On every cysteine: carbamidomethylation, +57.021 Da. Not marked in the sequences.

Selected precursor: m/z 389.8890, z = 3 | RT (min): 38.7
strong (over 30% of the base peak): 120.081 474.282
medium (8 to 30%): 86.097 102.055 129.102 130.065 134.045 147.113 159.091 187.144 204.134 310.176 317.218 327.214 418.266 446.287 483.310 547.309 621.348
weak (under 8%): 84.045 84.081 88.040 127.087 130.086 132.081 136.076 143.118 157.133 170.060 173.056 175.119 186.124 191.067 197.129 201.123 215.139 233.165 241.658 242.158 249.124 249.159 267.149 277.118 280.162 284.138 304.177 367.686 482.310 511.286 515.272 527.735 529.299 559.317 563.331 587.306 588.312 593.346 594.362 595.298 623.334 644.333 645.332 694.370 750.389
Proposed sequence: RLGFFETLGK
P(correct): 99%
Calculated mass: 1166.6448 Da | Matched intensity: 68% | Cleavages seen: 7 of 9 | Protein match: PurE domain-containing protein (PSYICH_LOCUS7516, A0A9P0GA29) | Residues: 410-419 | Organism: Psylliodes chrysocephalus | Residues the ladder does not order: R1-G3
Peak assignments: 84.045: immonium E-H2O, 84.081: immonium K-NH3, 86.097: immonium L/I, 102.055: immonium E, 120.081: immonium F, 127.087: b2-NH3^2, 129.102: y1-H2O, 130.086: y1-NH3, 147.113: y1, 186.124: y2-H2O, 187.144: internal TL-CO, 197.129: internal TL-H2O, 201.123: y4-NH3^2, 204.134: y2, 215.139: internal TL, 249.124: internal FE-CO, 277.118: internal FE, 317.218: y3, 327.214: b3, 418.266: y4, 446.287: a4, 474.282: b4, 529.299: y5-H2O, 547.309: y5, 621.348: b5, 694.370: y6, 750.389: b6

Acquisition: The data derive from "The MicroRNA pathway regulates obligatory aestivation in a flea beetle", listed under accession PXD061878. Species: Psylliodes chrysocephalus. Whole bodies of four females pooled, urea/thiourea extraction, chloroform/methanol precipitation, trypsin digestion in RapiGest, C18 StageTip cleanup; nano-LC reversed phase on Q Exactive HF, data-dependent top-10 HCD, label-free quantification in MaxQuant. Sample conditions: material: whole body, adult females (pool of 4). Protease used: trypsin. Frag. method: HCD.